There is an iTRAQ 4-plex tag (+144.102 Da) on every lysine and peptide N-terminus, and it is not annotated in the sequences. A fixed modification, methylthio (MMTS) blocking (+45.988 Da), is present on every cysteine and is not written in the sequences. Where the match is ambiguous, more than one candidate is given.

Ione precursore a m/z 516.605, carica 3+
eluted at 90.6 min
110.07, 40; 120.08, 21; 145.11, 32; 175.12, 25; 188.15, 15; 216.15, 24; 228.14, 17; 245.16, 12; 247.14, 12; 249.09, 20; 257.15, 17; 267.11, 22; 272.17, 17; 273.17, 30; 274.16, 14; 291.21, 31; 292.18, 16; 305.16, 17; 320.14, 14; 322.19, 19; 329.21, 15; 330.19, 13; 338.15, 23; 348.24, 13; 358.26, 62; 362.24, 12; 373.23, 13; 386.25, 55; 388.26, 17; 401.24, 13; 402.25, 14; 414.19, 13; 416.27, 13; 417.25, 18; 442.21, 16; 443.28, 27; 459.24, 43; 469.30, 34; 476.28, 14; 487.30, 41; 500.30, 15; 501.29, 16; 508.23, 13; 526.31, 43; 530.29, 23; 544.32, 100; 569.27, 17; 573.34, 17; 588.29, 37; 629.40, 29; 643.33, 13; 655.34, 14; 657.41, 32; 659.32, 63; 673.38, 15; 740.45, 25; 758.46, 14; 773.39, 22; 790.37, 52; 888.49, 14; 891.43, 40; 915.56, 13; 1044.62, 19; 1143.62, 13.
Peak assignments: 175.12 is y1; 322.19 is y2; 459.24 is y3; 588.29 is y4; 659.32 is y5; 790.37 is y6; 891.43 is y7; 216.15 is b1; 273.17 is b2; 386.25 is b3; 487.30 is b4; 544.32 is b5; 657.41 is b6; 758.46 is b7; 305.16 is y2-NH3; 469.30 is b4-H2O; 526.31 is b5-H2O; 740.45 is b7-H2O; 188.15 is a1; 358.26 is a3; 338.15 is internal AEH; 110.07 is immonium H; 120.08 is immonium F; 145.11 is tag ion
Sequence: AGLTGLTMAEHFR (99%)
Mods: only the fixed ones; Explained intensity: 57%; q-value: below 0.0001; Source protein: ATP synthase subunit beta (atpD, A0A2W1K1F3); Protein positions: 226-238; Protein's organism: Acidithiobacillus ferrooxidans; Stretches of unproven order: none

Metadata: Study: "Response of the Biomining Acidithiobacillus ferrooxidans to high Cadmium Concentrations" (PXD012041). Organism(s): Acidithiobacillus ferrooxidans ATCC 53993. Conditions of this sample: strain: ATCC 53993; material: cells; itraq mix: control (114), adapted to 100 mM CdSO4 (115), 60 min shock in 75 mM CdSO4 (116). The proteins had been digested by trypsin. The instrument was TripleTOF 5600.